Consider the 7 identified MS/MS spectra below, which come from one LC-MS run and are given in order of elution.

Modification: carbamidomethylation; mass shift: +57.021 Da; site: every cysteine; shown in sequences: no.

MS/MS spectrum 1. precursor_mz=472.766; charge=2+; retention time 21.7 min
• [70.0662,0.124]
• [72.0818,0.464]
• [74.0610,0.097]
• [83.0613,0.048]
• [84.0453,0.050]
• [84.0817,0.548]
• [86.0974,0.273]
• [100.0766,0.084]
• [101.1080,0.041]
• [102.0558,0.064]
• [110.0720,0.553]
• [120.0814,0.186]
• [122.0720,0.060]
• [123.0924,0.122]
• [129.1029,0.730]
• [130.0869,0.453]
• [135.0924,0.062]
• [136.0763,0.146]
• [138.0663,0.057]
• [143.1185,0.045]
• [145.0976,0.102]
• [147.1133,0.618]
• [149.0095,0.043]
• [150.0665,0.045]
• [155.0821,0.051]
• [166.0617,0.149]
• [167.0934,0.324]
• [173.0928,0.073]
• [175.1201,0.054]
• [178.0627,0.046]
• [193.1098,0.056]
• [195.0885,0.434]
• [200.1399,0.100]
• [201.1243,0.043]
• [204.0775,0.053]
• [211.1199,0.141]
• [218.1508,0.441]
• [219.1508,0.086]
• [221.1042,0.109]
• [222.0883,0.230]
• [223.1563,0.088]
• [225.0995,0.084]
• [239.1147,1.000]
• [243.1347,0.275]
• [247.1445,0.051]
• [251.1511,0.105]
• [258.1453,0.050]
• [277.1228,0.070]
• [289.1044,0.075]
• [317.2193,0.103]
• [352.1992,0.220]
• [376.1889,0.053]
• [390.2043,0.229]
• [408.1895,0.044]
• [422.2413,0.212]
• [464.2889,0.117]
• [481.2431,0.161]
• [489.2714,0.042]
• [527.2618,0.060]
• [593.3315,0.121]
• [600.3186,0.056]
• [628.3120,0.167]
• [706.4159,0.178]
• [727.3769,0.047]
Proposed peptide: THIEFVAK
Chance of being right: 99%
Mods: none
Chemical formula: C44H69N11O12
Intensity explained: 75%
Backbone bonds with an ion: 7 of 7
Residues the ladder does not order: none
Fragment ions: 72.0818 [imm V]; 74.0610 [a1]; 84.0453 [imm E-18]; 84.0817 [imm K-17]; 86.0974 [imm L/I]; 101.1080 [imm K]; 102.0558 [imm E]; 110.0720 [imm H]; 120.0814 [imm F]; 129.1029 [y1-18]; 130.0869 [y1-17]; 147.1133 [y1]; 200.1399 [y2-18]; 201.1243 [y2-17]; 211.1199 [a2]; 218.1508 [y2]; 219.1508 [internal-FV-28]; 221.1042 [b2-18]; 223.1563 [internal-HI-28]; 239.1147 [b2]; 243.1347 [internal-IE]; 247.1445 [internal-FV]; 251.1511 [internal-HI]; 317.2193 [y3]; 352.1992 [b3]; 376.1889 [internal-EFV]; 390.2043 [internal-IEF]; 422.2413 [y7^2+]; 464.2889 [y4]; 481.2431 [b4]; 489.2714 [internal-IEFV]; 527.2618 [internal-HIEF]; 593.3315 [y5]; 600.3186 [a5]; 628.3120 [b5]; 706.4159 [y6]; 727.3769 [b6]

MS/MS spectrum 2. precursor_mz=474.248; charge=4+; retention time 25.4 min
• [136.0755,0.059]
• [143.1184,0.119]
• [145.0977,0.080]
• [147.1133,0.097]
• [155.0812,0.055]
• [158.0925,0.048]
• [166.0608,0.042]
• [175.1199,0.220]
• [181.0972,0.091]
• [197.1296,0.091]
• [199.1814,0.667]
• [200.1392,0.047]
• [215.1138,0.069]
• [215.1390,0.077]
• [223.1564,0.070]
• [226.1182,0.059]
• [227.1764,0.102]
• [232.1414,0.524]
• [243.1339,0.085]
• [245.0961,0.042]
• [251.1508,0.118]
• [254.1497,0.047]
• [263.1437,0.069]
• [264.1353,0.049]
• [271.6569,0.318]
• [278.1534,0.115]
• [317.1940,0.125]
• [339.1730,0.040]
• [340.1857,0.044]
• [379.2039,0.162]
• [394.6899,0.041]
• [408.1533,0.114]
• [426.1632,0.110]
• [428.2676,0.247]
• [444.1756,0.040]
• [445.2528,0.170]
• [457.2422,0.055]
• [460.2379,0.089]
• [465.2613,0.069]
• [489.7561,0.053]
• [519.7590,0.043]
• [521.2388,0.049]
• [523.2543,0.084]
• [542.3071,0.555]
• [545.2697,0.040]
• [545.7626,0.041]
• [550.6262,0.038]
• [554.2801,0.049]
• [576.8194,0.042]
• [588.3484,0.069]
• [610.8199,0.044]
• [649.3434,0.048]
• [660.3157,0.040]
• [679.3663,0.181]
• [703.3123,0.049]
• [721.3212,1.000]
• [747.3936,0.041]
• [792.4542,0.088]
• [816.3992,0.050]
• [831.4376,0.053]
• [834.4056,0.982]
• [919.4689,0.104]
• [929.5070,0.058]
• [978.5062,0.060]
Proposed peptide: M(ox)PGVGEHQIHIHPQAAR
Chance of being right: 95%
Alternatives: MP(ox)GVGEHQIHIHPQAAR - 5%
Mods: oxidation on M1
Chemical formula: C81H128N28O23S
Intensity explained: 28%
Backbone bonds with an ion: 9 of 16
Residues the ladder does not order: M1-P2, G3-V4, G5-I9
Fragment ions for the leading candidate: 158.0925 [y1-17]; 175.1199 [y1]; 181.0972 [b2-64]; 245.0961 [b2]; 254.1497 [internal-PGV]; 263.1437 [y5-17^2+]; 271.6569 [y5^2+]; 317.1940 [y3]; 340.1857 [y6^2+]; 445.2528 [y4]; 465.2613 [y8^2+]; 523.2543 [b6-64]; 542.3071 [y5]; 550.6262 [y15^3+]; 660.3157 [b7-64]; 679.3663 [y6]; 747.3936 [y13^2+]; 792.4542 [y7]; 816.3992 [b15-17^2+]; 929.5070 [y8]

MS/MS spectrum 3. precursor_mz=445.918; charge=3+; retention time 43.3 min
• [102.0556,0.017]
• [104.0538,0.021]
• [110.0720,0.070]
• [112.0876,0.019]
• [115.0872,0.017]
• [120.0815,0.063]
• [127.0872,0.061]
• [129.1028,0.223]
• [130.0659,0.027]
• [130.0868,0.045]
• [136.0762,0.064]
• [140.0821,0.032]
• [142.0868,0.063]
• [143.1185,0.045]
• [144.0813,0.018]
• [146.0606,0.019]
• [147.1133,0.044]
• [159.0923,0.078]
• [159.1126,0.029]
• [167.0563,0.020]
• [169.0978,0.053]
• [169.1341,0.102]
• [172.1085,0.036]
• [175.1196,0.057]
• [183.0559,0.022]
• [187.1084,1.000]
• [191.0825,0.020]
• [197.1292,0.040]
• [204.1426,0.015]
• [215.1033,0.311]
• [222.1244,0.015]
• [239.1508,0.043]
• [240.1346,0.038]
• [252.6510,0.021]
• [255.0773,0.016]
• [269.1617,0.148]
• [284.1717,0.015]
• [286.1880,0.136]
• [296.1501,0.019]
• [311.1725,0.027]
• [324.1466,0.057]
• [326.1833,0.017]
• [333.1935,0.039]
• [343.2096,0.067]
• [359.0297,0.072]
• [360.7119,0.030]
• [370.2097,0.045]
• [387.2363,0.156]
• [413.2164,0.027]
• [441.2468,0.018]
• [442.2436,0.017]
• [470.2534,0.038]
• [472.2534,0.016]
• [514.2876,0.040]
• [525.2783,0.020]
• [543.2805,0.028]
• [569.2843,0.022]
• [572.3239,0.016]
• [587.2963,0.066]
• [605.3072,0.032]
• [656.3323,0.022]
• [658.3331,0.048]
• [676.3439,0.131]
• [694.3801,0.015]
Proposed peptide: QKPVNLWHWK
Chance of being right: 90%
Mods: none
Chemical formula: C65H94N18O13
Intensity explained: 17%
Backbone bonds with an ion: 4 of 9
Residues the ladder does not order: Q1-L6
Fragment ions: 110.0720 [imm H]; 129.1028 [y1-18]; 130.0868 [y1-17]; 147.1133 [y1]; 159.0923 [imm W]; 169.0978 [b3-17^2+]; 239.1508 [b2-18]; 240.1346 [b2-17]; 333.1935 [y2]; 470.2534 [y3]; 656.3323 [y4]

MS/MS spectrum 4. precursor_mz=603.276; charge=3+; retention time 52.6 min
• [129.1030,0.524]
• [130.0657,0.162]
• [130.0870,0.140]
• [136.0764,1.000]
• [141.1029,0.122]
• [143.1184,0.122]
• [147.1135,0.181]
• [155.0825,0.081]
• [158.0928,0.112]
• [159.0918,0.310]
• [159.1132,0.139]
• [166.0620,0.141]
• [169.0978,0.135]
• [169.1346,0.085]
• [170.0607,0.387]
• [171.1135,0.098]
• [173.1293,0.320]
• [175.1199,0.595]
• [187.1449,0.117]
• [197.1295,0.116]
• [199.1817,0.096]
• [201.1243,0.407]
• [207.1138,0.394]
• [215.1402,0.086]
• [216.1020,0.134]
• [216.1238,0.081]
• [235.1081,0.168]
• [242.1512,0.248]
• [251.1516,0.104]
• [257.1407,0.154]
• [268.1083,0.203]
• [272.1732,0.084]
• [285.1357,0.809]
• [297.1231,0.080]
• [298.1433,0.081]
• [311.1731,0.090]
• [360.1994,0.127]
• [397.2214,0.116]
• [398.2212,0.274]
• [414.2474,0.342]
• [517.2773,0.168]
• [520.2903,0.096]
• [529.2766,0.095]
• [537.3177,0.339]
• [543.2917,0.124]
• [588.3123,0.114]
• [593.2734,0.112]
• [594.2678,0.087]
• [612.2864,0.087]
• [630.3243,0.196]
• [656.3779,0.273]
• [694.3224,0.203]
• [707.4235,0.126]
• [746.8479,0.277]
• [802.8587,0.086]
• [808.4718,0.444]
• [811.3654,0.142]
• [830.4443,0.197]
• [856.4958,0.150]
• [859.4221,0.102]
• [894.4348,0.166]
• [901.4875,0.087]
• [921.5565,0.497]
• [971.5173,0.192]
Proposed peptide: WESVYRDQYQYDR
Chance of being right: 90%
Mods: none
Chemical formula: C81H110N22O26
Intensity explained: 20%
Backbone bonds with an ion: 3 of 12
Residues the ladder does not order: S3-D12
Fragment ions: 136.0764 [imm Y]; 158.0928 [y1-17]; 159.0918 [imm W]; 175.1199 [y1]; 694.3224 [y10-18^2+]; 746.8479 [y11^2+]; 802.8587 [y12-17^2+]; 811.3654 [y12^2+]

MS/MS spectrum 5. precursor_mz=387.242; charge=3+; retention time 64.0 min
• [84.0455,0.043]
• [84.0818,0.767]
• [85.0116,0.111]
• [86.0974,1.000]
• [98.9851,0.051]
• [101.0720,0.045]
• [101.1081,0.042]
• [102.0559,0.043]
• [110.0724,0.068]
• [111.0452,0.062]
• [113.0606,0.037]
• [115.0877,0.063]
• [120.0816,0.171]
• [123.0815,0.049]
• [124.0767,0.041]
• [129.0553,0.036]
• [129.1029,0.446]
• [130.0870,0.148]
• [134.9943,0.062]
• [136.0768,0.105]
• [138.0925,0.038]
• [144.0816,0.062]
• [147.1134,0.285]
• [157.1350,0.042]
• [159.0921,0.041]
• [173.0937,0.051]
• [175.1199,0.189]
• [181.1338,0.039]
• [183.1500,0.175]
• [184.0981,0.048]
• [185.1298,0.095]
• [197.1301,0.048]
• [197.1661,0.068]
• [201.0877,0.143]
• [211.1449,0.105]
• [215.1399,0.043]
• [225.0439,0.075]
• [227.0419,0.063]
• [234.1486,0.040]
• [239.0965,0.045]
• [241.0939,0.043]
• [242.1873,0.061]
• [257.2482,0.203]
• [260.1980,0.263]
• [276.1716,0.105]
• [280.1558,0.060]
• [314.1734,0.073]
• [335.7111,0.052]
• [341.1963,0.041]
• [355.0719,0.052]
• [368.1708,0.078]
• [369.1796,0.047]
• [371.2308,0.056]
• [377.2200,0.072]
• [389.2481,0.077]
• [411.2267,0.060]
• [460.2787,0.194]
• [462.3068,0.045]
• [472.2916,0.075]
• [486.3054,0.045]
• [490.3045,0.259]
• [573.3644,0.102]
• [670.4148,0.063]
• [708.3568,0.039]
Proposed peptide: KFTLPLAELK
Chance of being right: 99%
Mods: none
Chemical formula: C56H94N12O14
Intensity explained: 61%
Backbone bonds with an ion: 7 of 9
Residues the ladder does not order: K1-F2, A7-E8
Fragment ions: 84.0455 [imm E-18]; 84.0818 [imm K-17]; 86.0974 [imm L/I]; 101.1081 [a1]; 102.0559 [imm E]; 120.0816 [imm F]; 129.1029 [y1-18]; 130.0870 [y1-17]; 147.1134 [y1]; 242.1873 [y2-18]; 260.1980 [y2]; 276.1716 [b2]; 314.1734 [internal-LAE]; 335.7111 [y6^2+]; 371.2308 [y3-18]; 377.2200 [b3]; 411.2267 [internal-PLAE]; 460.2787 [y4]; 462.3068 [a4]; 472.2916 [b4-18]; 490.3045 [b4]; 573.3644 [y5]; 670.4148 [y6]

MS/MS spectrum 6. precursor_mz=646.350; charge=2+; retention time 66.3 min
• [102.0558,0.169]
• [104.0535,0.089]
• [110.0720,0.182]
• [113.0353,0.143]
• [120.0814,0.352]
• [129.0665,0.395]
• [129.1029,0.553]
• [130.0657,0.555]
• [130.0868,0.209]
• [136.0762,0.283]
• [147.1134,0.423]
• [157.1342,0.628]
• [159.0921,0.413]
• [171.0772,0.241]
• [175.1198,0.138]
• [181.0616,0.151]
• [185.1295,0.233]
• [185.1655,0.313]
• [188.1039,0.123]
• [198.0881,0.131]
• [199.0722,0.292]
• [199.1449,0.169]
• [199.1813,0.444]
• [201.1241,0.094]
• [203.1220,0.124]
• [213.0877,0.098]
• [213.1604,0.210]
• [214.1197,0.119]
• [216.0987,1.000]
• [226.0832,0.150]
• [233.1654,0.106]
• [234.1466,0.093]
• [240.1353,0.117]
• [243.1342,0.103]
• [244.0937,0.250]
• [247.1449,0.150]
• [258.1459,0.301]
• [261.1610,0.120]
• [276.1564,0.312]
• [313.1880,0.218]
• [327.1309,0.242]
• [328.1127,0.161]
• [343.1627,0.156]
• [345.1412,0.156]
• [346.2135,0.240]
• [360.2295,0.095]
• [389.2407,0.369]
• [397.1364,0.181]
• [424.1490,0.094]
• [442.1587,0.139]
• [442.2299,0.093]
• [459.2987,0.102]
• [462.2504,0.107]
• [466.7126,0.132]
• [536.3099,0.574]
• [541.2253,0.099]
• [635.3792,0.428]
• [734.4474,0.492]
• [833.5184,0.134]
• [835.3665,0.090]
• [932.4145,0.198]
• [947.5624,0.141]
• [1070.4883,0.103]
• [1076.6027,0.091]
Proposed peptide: TNENVVVFLEK
Chance of being right: 99%
Mods: none
Chemical formula: C58H94N14O19
Intensity explained: 61%
Backbone bonds with an ion: 9 of 10
Residues the ladder does not order: T1-N2
Fragment ions: 102.0558 [imm E]; 120.0814 [imm F]; 129.1029 [y1-18]; 130.0868 [y1-17]; 147.1134 [y1]; 188.1039 [a2]; 198.0881 [b2-18]; 199.0722 [b2-17]; 199.1449 [internal-VV]; 214.1197 [internal-NV]; 216.0987 [b2]; 226.0832 [internal-NE-18]; 233.1654 [internal-FL-28]; 243.1342 [internal-LE]; 244.0937 [internal-NE]; 247.1449 [internal-VF]; 258.1459 [y2-18]; 261.1610 [internal-FL]; 276.1564 [y2]; 313.1880 [internal-NVV]; 327.1309 [b3-18]; 328.1127 [b3-17]; 343.1627 [internal-ENV]; 345.1412 [b3]; 346.2135 [internal-VVF]; 360.2295 [internal-VFL]; 389.2407 [y3]; 442.1587 [b4-17]; 442.2299 [internal-ENVV]; 459.2987 [internal-VVFL]; 536.3099 [y4]; 541.2253 [b5-17]; 635.3792 [y5]; 734.4474 [y6]; 833.5184 [y7]; 947.5624 [y8]; 1076.6027 [y9]

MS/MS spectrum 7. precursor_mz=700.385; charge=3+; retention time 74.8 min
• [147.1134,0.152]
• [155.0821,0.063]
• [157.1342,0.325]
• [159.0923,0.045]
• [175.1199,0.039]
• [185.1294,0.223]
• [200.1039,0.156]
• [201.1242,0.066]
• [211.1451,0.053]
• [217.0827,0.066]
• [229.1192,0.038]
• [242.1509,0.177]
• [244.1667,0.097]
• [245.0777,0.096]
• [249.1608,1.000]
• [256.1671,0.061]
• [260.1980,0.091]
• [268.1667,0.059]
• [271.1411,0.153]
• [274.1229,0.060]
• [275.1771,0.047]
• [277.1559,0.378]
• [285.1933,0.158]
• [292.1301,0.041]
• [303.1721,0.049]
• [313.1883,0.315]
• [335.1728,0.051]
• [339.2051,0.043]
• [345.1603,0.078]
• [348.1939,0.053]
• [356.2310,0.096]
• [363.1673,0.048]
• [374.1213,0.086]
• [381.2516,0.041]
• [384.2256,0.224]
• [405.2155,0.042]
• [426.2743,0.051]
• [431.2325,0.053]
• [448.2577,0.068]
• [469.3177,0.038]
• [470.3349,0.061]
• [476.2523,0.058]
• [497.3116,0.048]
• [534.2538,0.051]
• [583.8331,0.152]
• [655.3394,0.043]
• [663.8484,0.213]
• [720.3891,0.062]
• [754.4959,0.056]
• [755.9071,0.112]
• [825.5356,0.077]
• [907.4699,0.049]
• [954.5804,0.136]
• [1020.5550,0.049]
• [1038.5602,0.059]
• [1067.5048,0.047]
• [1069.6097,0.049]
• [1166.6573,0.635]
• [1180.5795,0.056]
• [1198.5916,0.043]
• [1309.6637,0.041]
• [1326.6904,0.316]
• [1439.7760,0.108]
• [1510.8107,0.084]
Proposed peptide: YLAGAIAICPDEAGRAPLIK
Chance of being right: 99%
Mods: only the fixed ones
Chemical formula: C94H155N25O27S
Intensity explained: 74%
Backbone bonds with an ion: 15 of 19
Residues the ladder does not order: Y1-L2, G14-A16, P17-L18
Fragment ions: 147.1134 [y1]; 157.1342 [internal-LA-28]; 185.1294 [internal-LA]; 200.1039 [internal-AGA]; 211.1451 [internal-PL]; 217.0827 [internal-DE-28]; 242.1509 [internal-LAG]; 245.0777 [internal-DE]; 249.1608 [a2]; 256.1671 [internal-AIA]; 260.1980 [y2]; 274.1229 [internal-IC]; 277.1559 [b2]; 313.1883 [internal-LAGA]; 345.1603 [internal-AIC]; 348.1939 [b3]; 405.2155 [b4]; 448.2577 [a5]; 470.3349 [y4]; 476.2523 [b5]; 583.8331 [y11^2+]; 655.3394 [y12-17^2+]; 663.8484 [y12^2+]; 720.3891 [y13^2+]; 754.4959 [y7]; 755.9071 [y14^2+]; 825.5356 [y8]; 954.5804 [y9]; 1069.6097 [y10]; 1166.6573 [y11]; 1309.6637 [y12-17]; 1326.6904 [y12]; 1439.7760 [y13]; 1510.8107 [y14]

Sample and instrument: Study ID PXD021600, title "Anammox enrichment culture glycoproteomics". Species in the dataset: Candidatus Kuenenia stuttgartensis and Candidatus Brocadia sapporoensis. Sample conditions: material: enrichment culture biomass. Proteolysis: trypsin. Fragmentation by HCD; spectra measured on Q Exactive.